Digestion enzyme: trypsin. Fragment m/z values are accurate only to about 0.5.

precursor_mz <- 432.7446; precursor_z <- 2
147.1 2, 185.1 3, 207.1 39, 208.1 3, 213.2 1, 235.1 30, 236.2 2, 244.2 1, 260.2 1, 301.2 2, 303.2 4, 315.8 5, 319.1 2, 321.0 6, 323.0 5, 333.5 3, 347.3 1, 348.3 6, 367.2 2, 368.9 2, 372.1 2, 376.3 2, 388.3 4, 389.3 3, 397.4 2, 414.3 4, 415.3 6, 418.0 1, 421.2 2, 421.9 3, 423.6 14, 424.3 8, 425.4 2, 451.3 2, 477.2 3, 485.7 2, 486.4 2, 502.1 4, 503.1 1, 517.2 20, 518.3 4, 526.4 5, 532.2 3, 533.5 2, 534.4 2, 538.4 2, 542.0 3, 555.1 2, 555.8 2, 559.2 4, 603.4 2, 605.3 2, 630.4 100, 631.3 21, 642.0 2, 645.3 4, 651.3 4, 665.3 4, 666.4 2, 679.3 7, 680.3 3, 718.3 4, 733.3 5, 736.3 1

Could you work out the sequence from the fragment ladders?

From precursor m/z 432.7446 and charge 2+, the neutral mass comes to 863.475 Da.

From a start of water plus a proton (19.018), the y ions read from the C-terminal end:
y ion 388.3: +369.3 = an unread stretch
y ion 517.2: +128.9 = E
y ion 630.4: +113.2 = L/I
Delta mass, final y ion to intact peptide (MH+): 234.1 = a gap, perhaps A + Y, or F + S, or H + P, or M(+15.99) + S

b ladder as read from the N-terminus, with a proton (1.007) as the base:
b2 235.1: +234.1 = a gap, perhaps A + Y, or F + S, or H + P, or M(+15.99) + S
b3 348.3: +113.2 = L/I
b4 477.2: +128.9 = E
b5 605.3: +128.1 = K/Q
b6 718.3: +113.0 = L/I
Remainder from the last b ion to MH+ minus water: 128.2 = K/Q

What the steps support is {234.1}LE(K/Q)L(K/Q); they leave the rest open. Any L could be I.

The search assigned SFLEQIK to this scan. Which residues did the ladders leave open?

234.1 = SF (calculated 234.100)
Whole peptide: calculated 863.475 Da, measured 863.475.

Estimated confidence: confident, 99%
Fragment ions: a2+ 207.1; b2+ 235.1; b3+ 348.3; y3+ 388.3; parent-H2O++ 423.6; b4+ 477.2; y4+ 517.2; y4+ M+1 518.3; b5+ 605.3; y5+ 630.4; y5+ M+1 631.3; b6+ 718.3